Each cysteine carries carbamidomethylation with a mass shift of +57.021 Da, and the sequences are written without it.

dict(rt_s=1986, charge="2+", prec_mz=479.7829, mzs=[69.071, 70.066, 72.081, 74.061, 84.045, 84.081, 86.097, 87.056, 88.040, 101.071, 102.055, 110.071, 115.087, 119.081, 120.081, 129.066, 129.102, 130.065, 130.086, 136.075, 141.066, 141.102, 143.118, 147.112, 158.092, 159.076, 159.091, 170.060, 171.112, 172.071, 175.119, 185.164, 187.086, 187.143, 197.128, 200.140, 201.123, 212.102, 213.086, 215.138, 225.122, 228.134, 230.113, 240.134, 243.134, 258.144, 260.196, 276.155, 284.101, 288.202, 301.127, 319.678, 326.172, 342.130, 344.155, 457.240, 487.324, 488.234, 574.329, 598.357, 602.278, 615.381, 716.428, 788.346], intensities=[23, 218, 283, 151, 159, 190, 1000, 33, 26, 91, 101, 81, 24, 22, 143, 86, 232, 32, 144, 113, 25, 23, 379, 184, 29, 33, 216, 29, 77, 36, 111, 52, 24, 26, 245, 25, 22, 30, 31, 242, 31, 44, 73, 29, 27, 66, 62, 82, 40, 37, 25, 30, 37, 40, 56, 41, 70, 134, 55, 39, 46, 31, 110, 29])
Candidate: EITQNLLK
Reliability: confident
Modified residues: none
Calculated monoisotopic mass: 957.5495 Da
Precursor error: +1.8 ppm
Matched intensity: 49%
Cleavages seen: 5 of 7
Neutral mass: 957.551 Da
Order not shown by the fragments: E1-I2, N5-L6
Matched peaks: 74.061 = imm T | 84.045 = imm E-H2O | 84.081 = imm K-NH3 | 86.097 = imm L/I | 87.056 = imm N | 101.071 = imm Q | 102.055 = a1+ | 129.102 = y1-H2O+ | 130.086 = y1-NH3+ | 147.112 = y1+ | 215.138 = a2+ | 225.122 = b2-H2O+ | 243.134 = b2+ | 260.196 = y2+ | 326.172 = b3-H2O+ | 344.155 = int. TQN | 457.240 = int. ITQN | 487.324 = y4+ | 598.357 = y5-NH3+ | 615.381 = y5+ | 716.428 = y6+

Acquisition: The sample was taken from Phaeodactylum tricornutum. Conditions of this sample: material: cells. Digest: trypsin. Data acquired on Q Exactive Plus.